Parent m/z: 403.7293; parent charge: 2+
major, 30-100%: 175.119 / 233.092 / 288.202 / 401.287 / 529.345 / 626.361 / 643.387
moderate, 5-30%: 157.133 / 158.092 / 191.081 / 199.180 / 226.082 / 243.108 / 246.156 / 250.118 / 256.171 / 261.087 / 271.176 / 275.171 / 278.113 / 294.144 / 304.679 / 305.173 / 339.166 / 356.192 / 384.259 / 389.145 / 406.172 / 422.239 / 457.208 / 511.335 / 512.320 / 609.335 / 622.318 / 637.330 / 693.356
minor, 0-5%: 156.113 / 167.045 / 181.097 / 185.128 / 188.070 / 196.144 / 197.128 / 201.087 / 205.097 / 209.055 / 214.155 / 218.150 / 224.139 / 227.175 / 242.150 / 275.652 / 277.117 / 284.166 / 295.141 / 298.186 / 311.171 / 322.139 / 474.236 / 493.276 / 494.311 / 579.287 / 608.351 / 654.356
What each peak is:
- 175.12: y1 +R
- 288.20: y2 +L
- 401.29: y3 +L
- 529.35: y5 +AG
- 643.39: y6 +N
- 278.11: b2 +YN
- 406.17: b4 +AG
- 158.09: y1-NH3
- 271.18: y2-NH3
- 384.26: y3-NH3
- 512.32: y5-NH3
- 626.36: y6-NH3
- 261.09: b2-NH3
- 389.15: b4-NH3
- 250.12: a2
- 199.18: int. LL-CO
- 227.18: int. LL
- 242.15: int. AGL
- 243.11: int. NAG
- 356.19: int. NAGL
Top candidate: YNAGLLR
Match confidence: fair
Measured neutral mass: 805.444 Da
Probable co-eluting peptide: LAEAFGAK [z=2] - b2 185.13, y2 218.15, y3 275.17, y4 422.24, y5 493.28, y6 622.32, y7 693.36

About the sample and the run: The study's record names Alteromonas macleodii and Ruegeria pomeroyi DSS-3. Conditions of this sample: strain: DSS-3; material: cells; medium: acetate. Peptides were generated by digestion with trypsin. Analysis was carried out on Orbitrap Fusion.